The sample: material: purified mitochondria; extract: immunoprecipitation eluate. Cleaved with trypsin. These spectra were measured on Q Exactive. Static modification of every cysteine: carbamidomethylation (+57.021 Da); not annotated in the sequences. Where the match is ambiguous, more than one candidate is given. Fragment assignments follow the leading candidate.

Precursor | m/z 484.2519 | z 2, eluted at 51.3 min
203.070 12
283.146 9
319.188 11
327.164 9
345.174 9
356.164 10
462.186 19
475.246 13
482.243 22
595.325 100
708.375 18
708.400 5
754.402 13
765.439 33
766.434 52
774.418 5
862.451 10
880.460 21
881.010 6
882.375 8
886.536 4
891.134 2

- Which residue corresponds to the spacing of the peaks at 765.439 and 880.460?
  Observed 115.021, residue mass 115.027, matched to aspartate (D).

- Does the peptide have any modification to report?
  The answer is no.

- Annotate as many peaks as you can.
  482.243 y4, 595.325 y5 +I, 708.400 y6 +L, 765.439 y7 +G, 880.460 y8 +D, 203.070 b2 +SD, 862.451 y8-H2O, 475.246 p-H2O++

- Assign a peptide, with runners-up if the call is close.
  SDGLIGFMK (confidence 0.99)

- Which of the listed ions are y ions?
  y4, y5, y6, y7 and y8.